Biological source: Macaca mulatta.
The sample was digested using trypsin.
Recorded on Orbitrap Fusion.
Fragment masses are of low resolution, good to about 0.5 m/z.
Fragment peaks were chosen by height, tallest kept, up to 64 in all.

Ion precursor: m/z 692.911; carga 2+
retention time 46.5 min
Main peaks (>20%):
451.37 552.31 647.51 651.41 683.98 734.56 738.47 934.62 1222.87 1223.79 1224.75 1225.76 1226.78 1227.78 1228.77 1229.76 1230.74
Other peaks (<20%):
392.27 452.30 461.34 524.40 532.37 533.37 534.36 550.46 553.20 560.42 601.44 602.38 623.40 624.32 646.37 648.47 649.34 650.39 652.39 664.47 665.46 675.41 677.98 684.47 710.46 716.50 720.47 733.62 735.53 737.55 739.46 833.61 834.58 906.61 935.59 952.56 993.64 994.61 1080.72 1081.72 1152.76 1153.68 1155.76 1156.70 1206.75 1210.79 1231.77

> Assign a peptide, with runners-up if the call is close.
  (+304.21)-SC(+57.02)VSPVK(+304.21) | almost certain

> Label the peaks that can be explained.
392.27 b(1), 451.37 y(1), 452.30 y(1) M+1, 524.40 a(2), 532.37 y(2)-H2O, 534.36 b(2)-H2O, 550.46 y(2), 552.31 b(2), 553.20 b(2) M+1, 623.40 a(3), 647.51 y(3), 648.47 y(3) M+1, 651.41 b(3), 652.39 b(3) M+1, 683.98 precursor-H2O++, 710.46 a(4), 716.50 y(4)-H2O, 720.47 b(4)-H2O, 734.56 y(4), 735.53 y(4) M+1, 738.47 b(4), 739.46 b(4) M+1, 833.61 y(5), 834.58 y(5) M+1, 906.61 a(6), 934.62 b(6), 935.59 b(6) M+1, 993.64 y(6), 994.61 y(6) M+1

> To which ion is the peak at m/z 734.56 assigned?
m/z 734.56 corresponds to y(4), i.e. the last 4 residues (SPVK), charge 1+.

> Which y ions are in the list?
y1, y2, y3, y4, y5 and y6.

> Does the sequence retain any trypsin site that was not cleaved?
No missed cleavages.

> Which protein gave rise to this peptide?
WAP four-disulfide core domain protein 5 (SLPI, A0A5F7ZQ54), residues 125 to 131; it is shared, with other genes numbering 1.